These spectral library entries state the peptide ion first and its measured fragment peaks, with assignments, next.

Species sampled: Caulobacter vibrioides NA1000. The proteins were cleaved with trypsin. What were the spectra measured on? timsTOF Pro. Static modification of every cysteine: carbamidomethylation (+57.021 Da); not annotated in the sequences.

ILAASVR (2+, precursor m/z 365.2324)
m/z:503.290, relInt:999, assignment:y5
m/z:616.375, relInt:522, assignment:y6
m/z:432.254, relInt:179, assignment:y4
m/z:415.228, relInt:110, assignment:y4-NH3
m/z:257.156, relInt:102, assignment:y2-NH3
m/z:361.214, relInt:71, assignment:y3
m/z:486.265, relInt:57, assignment:y5-NH3
m/z:230.112, relInt:52, assignment:AAS internal
m/z:311.165, relInt:50
m/z:274.189, relInt:47, assignment:y2
m/z:283.174, relInt:47
m/z:302.188, relInt:39
m/z:374.179, relInt:39
m/z:626.364, relInt:39
m/z:468.250, relInt:38
m/z:446.271, relInt:38
m/z:598.358, relInt:37, assignment:y6-H2O
m/z:410.230, relInt:34
m/z:414.245, relInt:32, assignment:y4-H2O
m/z:248.151, relInt:30
m/z:434.257, relInt:30
m/z:325.185, relInt:29
m/z:379.231, relInt:28
m/z:397.214, relInt:28
m/z:265.163, relInt:27
m/z:503.887, relInt:27
m/z:353.211, relInt:26
m/z:298.144, relInt:25
m/z:472.263, relInt:25
m/z:414.232, relInt:24
m/z:498.347, relInt:23
m/z:227.171, relInt:23, assignment:b2
m/z:346.208, relInt:23
m/z:240.129, relInt:21
m/z:346.193, relInt:20
m/z:618.396, relInt:19
m/z:485.290, relInt:18, assignment:y5-H2O
m/z:213.102, relInt:17
m/z:427.227, relInt:17
m/z:363.221, relInt:16
m/z:601.358, relInt:16
m/z:264.825, relInt:15
m/z:326.179, relInt:15
m/z:617.428, relInt:15
m/z:266.151, relInt:14
m/z:586.367, relInt:14
m/z:408.221, relInt:12
m/z:502.995, relInt:11
Posterior probability: 99%

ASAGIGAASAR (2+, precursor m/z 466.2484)
m/z:532.280, relInt:999, assignment:y6
m/z:702.385, relInt:749, assignment:y8
m/z:591.271, relInt:704
m/z:645.364, relInt:365, assignment:y7
m/z:773.427, relInt:304, assignment:y9
m/z:775.392, relInt:276
m/z:704.365, relInt:241
m/z:490.226, relInt:200
m/z:400.215, relInt:192, assignment:b5
m/z:603.291, relInt:190
m/z:475.253, relInt:123, assignment:y5
m/z:461.268, relInt:118
m/z:404.222, relInt:117, assignment:y4
m/z:593.267, relInt:115
m/z:756.410, relInt:106, assignment:y9-NH3
m/z:374.213, relInt:99
m/z:432.214, relInt:96
m/z:604.266, relInt:90
m/z:544.323, relInt:87
m/z:304.159, relInt:82
m/z:392.707, relInt:76
m/z:352.158, relInt:73
m/z:493.268, relInt:72
m/z:254.148, relInt:69
m/z:371.155, relInt:68
m/z:413.812, relInt:66
m/z:333.174, relInt:62
m/z:408.772, relInt:61
m/z:242.109, relInt:58
m/z:447.269, relInt:55
m/z:246.157, relInt:53, assignment:y2
m/z:534.298, relInt:53
m/z:440.137, relInt:52
m/z:629.360, relInt:51
m/z:351.163, relInt:50
m/z:624.273, relInt:50
m/z:315.197, relInt:49
m/z:430.227, relInt:49
m/z:643.396, relInt:49
m/z:688.350, relInt:49
m/z:860.465, relInt:49, assignment:y10
m/z:372.218, relInt:48
m/z:439.228, relInt:48, assignment:b6-H2O
m/z:227.138, relInt:48
m/z:235.118, relInt:48
m/z:658.292, relInt:48
m/z:316.153, relInt:47, assignment:y3-NH3
m/z:355.193, relInt:47
m/z:418.167, relInt:47
m/z:601.257, relInt:47
m/z:378.208, relInt:46, assignment:y9-H2O^2
m/z:413.244, relInt:46
m/z:514.270, relInt:44, assignment:y6-H2O
m/z:560.343, relInt:44
m/z:696.304, relInt:44
m/z:702.410, relInt:44
m/z:333.186, relInt:43, assignment:y3
m/z:457.240, relInt:43, assignment:b6
m/z:458.242, relInt:43, assignment:y5-NH3
m/z:293.156, relInt:42
m/z:432.227, relInt:42
m/z:509.201, relInt:42
m/z:520.252, relInt:42
m/z:480.239, relInt:42
Posterior probability: 99%

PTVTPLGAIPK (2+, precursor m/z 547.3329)
m/z:695.442, relInt:999, assignment:y7
m/z:796.491, relInt:849, assignment:y8
m/z:895.559, relInt:833, assignment:y9
m/z:1093.660, relInt:754, assignment:precursor
m/z:452.285, relInt:466, assignment:PLGAI internal
m/z:996.605, relInt:449, assignment:y10
m/z:737.415, relInt:420, assignment:b8
m/z:339.201, relInt:322, assignment:PLGA internal
m/z:553.332, relInt:302
m/z:244.163, relInt:271, assignment:y2
m/z:847.566, relInt:261
m/z:268.161, relInt:214
m/z:652.403, relInt:184
m/z:399.223, relInt:180, assignment:b4
m/z:850.499, relInt:174, assignment:b9
m/z:719.404, relInt:169, assignment:b8-H2O
m/z:440.247, relInt:159
m/z:666.379, relInt:128, assignment:b7
m/z:525.340, relInt:117
m/z:535.318, relInt:100
m/z:521.304, relInt:96
m/z:357.246, relInt:89, assignment:y3
m/z:540.320, relInt:85
m/z:300.150, relInt:81
m/z:624.398, relInt:80
m/z:978.595, relInt:73, assignment:y10-H2O
m/z:598.390, relInt:71, assignment:y6
m/z:640.368, relInt:70
m/z:369.208, relInt:56
m/z:962.561, relInt:56
m/z:622.353, relInt:55
m/z:832.492, relInt:55, assignment:b9-H2O
m/z:486.308, relInt:54
m/z:535.333, relInt:54
m/z:640.351, relInt:53
m/z:383.262, relInt:53
m/z:822.508, relInt:50, assignment:a9
m/z:539.317, relInt:45
m/z:698.446, relInt:41
m/z:325.183, relInt:40
m/z:457.280, relInt:37
m/z:735.443, relInt:37
m/z:298.169, relInt:35
m/z:608.374, relInt:34
m/z:554.372, relInt:34
m/z:282.142, relInt:34
m/z:634.391, relInt:32
m/z:440.280, relInt:32
m/z:381.211, relInt:31, assignment:b4-H2O
m/z:226.156, relInt:30
m/z:554.357, relInt:30
m/z:651.356, relInt:29
m/z:737.448, relInt:29
m/z:579.321, relInt:28
m/z:549.362, relInt:27
m/z:412.258, relInt:27
m/z:636.351, relInt:27
m/z:549.792, relInt:26
m/z:451.249, relInt:26
m/z:299.181, relInt:25
m/z:348.229, relInt:25, assignment:y7^2
m/z:401.222, relInt:25
m/z:283.171, relInt:24
m/z:509.222, relInt:23
Posterior probability: 99%